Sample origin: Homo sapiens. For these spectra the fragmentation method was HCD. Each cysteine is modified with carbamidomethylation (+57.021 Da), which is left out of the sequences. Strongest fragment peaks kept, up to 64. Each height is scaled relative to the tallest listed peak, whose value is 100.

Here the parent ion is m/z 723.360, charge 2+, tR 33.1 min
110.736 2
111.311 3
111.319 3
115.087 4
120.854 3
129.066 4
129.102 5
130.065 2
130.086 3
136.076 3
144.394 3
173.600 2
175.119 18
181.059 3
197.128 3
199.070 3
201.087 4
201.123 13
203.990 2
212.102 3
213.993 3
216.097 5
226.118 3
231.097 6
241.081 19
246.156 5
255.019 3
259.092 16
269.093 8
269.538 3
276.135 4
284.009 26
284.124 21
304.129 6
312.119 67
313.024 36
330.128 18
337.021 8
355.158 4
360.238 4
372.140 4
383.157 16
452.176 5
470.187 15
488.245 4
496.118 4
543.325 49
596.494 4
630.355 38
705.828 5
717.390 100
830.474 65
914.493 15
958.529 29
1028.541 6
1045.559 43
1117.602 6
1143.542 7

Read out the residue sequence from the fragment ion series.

The 2+ precursor ion, m/z 723.360, has neutral mass 1444.705 Da.

y series (read from the C-terminus; start 19.018, water plus a proton):
y1 175.119: +156.101 = R
y2 246.156: +71.037 = A
y? 543.325: +297.169 = an open gap
y? 630.355: +87.030 = S
y? 717.390: +87.035 = S
y? 830.474: +113.084 = L/I
y? 958.529: +128.055 = Q
y? 1045.559: +87.030 = S
MH+ - last y ion: 400.15 = an open gap

The b series is read from the N-terminus and starts from a proton (1.007):
b2 259.092: +258.085 = perhaps E + E
b3 330.128: +71.036 = A

From b 330.128, y 1045.559 and the neutral mass: 71.03 = A

That gives [gap 258.085]AASQLSS[gap 297.169]AR; these steps do not settle the rest. L = Leu or Ile.

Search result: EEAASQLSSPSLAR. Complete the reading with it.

Gap 258.085 -> EE (258.085)
Gap 297.169 -> PSL (297.169)
Whole peptide: calculated 1444.716 Da, measured 1444.705.

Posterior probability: 0.90
Interpreted peaks: 175.119 = y1 | 201.087 = int EA | 201.123 = int LS | 216.097 = int SQ | 231.097 = a2 | 241.081 = b2-18 | 246.156 = y2 | 259.092 = b2 | 312.119 = b3-18 | 330.128 = b3 | 383.157 = b4-18 | 470.187 = b5-18 | 543.325 = y5 | 630.355 = y6 | 717.390 = y7 | 830.474 = y8 | 958.529 = y9 | 1028.541 = y10-17 | 1045.559 = y10